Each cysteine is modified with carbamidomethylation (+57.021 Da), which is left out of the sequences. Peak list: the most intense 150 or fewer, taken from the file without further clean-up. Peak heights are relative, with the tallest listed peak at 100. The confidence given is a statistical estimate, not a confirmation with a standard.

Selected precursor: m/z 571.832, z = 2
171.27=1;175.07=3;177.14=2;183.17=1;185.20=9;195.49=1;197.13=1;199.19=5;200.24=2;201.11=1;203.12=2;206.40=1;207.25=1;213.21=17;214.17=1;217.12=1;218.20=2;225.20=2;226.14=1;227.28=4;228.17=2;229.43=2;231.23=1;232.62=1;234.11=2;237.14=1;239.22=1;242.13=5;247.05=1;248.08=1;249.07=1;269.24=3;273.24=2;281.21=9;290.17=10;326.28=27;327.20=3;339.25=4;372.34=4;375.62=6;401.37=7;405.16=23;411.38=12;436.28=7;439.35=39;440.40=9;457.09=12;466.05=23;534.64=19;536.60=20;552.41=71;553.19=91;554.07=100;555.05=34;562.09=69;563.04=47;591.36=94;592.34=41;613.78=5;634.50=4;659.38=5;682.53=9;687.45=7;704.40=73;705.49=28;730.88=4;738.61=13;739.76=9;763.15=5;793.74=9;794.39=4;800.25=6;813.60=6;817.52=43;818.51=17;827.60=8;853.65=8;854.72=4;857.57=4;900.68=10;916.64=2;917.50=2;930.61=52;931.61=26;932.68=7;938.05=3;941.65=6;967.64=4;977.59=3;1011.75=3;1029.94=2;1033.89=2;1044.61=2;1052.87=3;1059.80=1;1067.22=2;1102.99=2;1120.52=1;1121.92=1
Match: VLILIWDDR
Confidence in the match: very high
Mods: none; Calculated monoisotopic mass: 1141.6495 Da; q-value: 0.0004; Order not fixed by the main ion series: V1-L2
Interpreted peaks:
175.07 → y1
290.17 → y2
405.16 → y3
591.36 → y4
704.40 → y5
817.52 → y6
930.61 → y7
466.05 → y7^2
213.21 → b2
326.28 → b3
439.35 → b4
552.41 → b5
738.61 → b6
853.65 → b7
273.24 → y2-NH3
687.45 → y5-NH3
185.20 → a2
411.38 → a4
440.40 → b4 M+1
592.34 → y4 M+1
705.49 → y5 M+1
818.51 → y6 M+1
854.72 → b7 M+1
931.61 → y7 M+1

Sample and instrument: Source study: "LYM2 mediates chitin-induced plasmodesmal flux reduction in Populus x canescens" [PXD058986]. Source species: Populus tremula x Populus alba. Sample details: strain: INRA 717-1B4; material: leaf; extract: chitin bead affinity pull-down, SDS-PAGE gel slice in-gel tryptic digest. Enzyme: trypsin. Instrument for these spectra: LTQ Orbitrap Velos. MS2 resolution: low (0.5 m/z tolerance).